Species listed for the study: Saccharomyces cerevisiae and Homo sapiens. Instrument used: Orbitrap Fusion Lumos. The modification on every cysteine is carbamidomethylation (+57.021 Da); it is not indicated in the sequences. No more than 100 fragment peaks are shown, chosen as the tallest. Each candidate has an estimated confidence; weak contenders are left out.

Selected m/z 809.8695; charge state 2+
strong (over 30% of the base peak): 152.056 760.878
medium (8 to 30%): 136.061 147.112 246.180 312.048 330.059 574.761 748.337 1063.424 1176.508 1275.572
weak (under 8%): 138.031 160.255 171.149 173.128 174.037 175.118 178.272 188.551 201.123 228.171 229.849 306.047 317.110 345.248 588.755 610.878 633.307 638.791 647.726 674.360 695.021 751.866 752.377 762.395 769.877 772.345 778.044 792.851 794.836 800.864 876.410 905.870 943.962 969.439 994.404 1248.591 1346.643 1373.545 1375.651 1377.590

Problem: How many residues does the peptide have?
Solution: Peptide length = 13 residues.

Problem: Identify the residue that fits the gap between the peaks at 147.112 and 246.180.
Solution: The distance between the peaks is 99.068, which fits the residue mass of valine (V), 99.068.

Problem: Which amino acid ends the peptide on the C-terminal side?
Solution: Lysine [K].

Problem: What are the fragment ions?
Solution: prec-H3PO4++ 760.878, b(10)-H3PO4 1176.508, y(1) 147.112, b(11)-H3PO4 1275.572, y(2) 246.180, b(9)-H3PO4 1063.424, b(6) 748.337, y(3) 345.248, prec-H2O++ 800.864, b(11) 1373.545, b(8) 994.404, b(10)-H3PO4++ 588.755, b(5) 633.307, y(2)-H2O 228.171

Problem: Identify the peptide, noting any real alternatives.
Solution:
1. RFTNNDMDS[+79.9663]IVVK [99%]

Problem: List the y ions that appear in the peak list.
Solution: y1, y2 and y3.

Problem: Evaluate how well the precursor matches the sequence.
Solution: Error in ppm: +1.4 (calculated m/z 809.8684).

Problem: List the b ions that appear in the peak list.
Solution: b5, b6, b8 and b11.